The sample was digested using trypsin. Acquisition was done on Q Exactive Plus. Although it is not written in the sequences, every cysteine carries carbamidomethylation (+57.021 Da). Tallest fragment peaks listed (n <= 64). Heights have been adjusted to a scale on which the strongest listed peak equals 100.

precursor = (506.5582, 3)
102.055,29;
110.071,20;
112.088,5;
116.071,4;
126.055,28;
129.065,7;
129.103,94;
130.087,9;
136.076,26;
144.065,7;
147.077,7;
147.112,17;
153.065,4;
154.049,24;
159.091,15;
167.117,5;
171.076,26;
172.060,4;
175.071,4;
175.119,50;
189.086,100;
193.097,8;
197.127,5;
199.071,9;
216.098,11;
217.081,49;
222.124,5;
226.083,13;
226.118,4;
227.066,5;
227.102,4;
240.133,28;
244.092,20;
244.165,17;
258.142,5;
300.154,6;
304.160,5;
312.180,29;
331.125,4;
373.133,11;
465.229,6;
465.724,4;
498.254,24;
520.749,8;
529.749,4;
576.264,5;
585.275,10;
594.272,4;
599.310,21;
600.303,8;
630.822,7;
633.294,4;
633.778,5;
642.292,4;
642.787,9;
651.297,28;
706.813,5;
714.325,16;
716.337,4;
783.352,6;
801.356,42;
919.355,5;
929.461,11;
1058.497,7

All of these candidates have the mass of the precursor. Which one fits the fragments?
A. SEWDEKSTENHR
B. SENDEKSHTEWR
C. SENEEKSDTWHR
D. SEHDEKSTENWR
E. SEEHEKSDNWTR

Best fit: C

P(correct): 99%
Fragment ions: immonium E (102.055), immonium H (110.071), immonium R-17 (112.088), immonium W (159.091), y1 (175.119), a2 (189.086), b2-18 (199.071), EN-28 internal (216.098), b2 (217.081), EN-18 internal (226.083), EK-18 internal (240.133), EN internal (244.092), EK internal (258.142), y4^2+ (300.154), y2 (312.180), b3 (331.125), ENE internal (373.133), y7^2+ (465.229), y3 (498.254), y8-18^2+ (520.749), y8^2+ (529.749), y9-18^2+ (585.275), y9^2+ (594.272), y4 (599.310), y10-18^2+ (642.292), y10-17^2+ (642.787), y10^2+ (651.297), y11-18^2+ (706.813), y5 (714.325), y6-18 (783.352), y6 (801.356), b8 (919.355), y7 (929.461), y8 (1058.497)